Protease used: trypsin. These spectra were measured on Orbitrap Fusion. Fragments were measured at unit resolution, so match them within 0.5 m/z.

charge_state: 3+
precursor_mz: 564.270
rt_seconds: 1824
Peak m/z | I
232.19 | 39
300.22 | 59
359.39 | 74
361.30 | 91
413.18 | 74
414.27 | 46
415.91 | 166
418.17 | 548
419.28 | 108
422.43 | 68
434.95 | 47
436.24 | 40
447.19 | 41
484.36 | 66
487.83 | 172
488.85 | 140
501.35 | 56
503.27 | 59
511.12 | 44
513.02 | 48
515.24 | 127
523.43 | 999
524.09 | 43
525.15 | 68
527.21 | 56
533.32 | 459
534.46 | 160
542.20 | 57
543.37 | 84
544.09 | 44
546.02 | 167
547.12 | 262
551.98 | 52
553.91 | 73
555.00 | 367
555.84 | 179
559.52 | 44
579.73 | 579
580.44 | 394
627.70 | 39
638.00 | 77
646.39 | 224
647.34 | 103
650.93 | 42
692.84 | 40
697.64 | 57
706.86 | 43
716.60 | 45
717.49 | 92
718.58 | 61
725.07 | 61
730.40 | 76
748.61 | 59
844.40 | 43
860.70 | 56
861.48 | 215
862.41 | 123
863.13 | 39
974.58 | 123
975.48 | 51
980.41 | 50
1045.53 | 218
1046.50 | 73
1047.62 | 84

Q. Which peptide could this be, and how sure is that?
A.
* LEDC(+57.02)ETILALDGEGR	99%

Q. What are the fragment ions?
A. y2 232.19; y7++ 359.39; y3 361.30; y8++ 415.91; y4 418.17; y4 13C 419.28; b8++ 487.83; y5-H2O 515.24; y5 533.32; y5 13C 534.46; b10++ 579.73; y6 646.39; y7 717.49; y13++ 725.07; b7 861.48; b7 13C 862.41; b8 974.58; b8 13C 975.48; b9 1045.53; b9 13C 1046.50

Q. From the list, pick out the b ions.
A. b7, b8, b9 and b10.

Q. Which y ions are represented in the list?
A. y2, y3, y4, y5, y6, y7, y8 and y13.

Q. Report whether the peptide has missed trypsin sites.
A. No missed cleavages.